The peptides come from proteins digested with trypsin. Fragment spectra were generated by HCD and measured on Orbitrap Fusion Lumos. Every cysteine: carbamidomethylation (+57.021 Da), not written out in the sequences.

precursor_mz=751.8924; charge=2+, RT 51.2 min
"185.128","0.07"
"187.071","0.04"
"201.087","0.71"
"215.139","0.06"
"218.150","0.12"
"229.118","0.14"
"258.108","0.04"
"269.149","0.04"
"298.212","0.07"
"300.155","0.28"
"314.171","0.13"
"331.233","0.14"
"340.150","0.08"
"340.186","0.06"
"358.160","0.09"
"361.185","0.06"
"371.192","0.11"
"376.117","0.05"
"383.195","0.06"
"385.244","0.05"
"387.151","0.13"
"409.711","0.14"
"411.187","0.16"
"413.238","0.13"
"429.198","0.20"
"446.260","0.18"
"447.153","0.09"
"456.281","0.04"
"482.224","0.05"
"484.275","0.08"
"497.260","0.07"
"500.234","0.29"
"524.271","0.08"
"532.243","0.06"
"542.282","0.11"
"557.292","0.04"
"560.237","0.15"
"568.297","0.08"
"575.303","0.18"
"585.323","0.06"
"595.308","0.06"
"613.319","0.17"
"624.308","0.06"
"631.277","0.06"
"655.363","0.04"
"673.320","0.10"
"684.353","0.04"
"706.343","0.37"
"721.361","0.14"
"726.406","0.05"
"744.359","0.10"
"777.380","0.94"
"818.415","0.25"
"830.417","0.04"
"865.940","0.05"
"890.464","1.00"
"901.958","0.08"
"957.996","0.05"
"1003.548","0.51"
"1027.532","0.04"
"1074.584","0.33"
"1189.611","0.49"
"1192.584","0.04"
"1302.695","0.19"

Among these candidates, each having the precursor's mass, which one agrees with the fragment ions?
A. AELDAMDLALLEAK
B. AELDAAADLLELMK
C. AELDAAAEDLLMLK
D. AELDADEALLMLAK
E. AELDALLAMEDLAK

E, i.e. AELDALLAMEDLAK. How many b and y ions match? 11 for A, 9 for B, 9 for C, 11 for D and 18 for E.

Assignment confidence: 99%
Peak annotations: internal AL (185.13) | internal DA (187.07) | b2 (201.09) | y2 (218.15) | internal LD (229.12) | internal ALL (298.21) | internal LDA (300.16) | b3 (314.17) | y3 (331.23) | internal ELD-H2O (340.15) | internal ELD (358.16) | internal MED (376.12) | b4-H2O (411.19) | internal LDAL (413.24) | b4 (429.20) | y4 (446.26) | internal AMED (447.15) | b5-H2O (482.22) | b5 (500.23) | y5-H2O (557.29) | y5 (575.30) | a6 (585.32) | y11++ (595.31) | b6 (613.32) | y6 (706.34) | b7 (726.41) | y7 (777.38) | y8 (890.46) | y9 (1003.55) | y10 (1074.58) | y11 (1189.61) | y12 (1302.70)